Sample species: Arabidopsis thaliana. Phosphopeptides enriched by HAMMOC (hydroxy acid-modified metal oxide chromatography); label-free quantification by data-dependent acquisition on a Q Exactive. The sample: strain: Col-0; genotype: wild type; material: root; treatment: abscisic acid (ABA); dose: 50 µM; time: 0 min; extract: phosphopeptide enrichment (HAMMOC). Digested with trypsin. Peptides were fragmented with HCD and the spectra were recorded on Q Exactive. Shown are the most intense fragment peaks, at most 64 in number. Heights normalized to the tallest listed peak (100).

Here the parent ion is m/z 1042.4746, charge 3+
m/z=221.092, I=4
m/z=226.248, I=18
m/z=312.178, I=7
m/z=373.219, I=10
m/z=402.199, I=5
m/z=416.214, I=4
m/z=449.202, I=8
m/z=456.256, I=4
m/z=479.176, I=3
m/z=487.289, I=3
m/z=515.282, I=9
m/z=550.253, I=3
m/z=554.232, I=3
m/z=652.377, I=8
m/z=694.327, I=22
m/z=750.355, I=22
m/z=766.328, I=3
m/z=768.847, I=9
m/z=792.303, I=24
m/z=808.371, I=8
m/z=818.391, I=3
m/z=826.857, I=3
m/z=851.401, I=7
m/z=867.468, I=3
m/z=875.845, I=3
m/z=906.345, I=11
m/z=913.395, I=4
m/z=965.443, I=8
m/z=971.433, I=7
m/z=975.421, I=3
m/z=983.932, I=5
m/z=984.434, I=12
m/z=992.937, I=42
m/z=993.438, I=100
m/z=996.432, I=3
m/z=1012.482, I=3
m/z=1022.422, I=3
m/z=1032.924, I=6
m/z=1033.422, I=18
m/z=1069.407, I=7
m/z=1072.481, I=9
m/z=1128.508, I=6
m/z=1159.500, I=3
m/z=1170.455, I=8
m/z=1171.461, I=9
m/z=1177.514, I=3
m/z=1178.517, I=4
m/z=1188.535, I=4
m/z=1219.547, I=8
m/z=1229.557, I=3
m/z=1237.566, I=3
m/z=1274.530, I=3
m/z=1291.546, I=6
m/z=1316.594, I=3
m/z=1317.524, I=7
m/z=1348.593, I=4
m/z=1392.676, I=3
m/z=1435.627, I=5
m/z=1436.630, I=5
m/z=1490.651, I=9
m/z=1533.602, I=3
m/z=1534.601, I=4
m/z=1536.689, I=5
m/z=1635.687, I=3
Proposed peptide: VSGSAISGGTSGFEGNQVSSSTYNTPVT(+79.97)PTR
Reliability: strong, 90%
Alternative assignments: none found
Modifications: phosphorylation on T28 | Theoretical neutral mass: 3124.3986 Da | Intensity explained: 22% | Bond coverage: 13 of 30 | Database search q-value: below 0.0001 | Neutral mass: 3124.402 Da | Order not shown by the fragments: V1-A5, S7-E14, G15-Q17, P26-V27, P29-R31
Identified fragments:
- y3, 373.219
- b5, 402.199
- y4-H3PO4, 456.256
- a6, 487.289
- b6, 515.282
- y4, 554.232
- y6-H3PO4, 652.377
- y6, 750.355
- y7, 851.401
- y8-H3PO4, 867.468
- y8, 965.443
- y9, 1128.508
- b14-H2O, 1219.547
- y10, 1229.557
- b14, 1237.566
- y11, 1316.594
- y13-H3PO4, 1392.676
- y13, 1490.651
- b17, 1536.689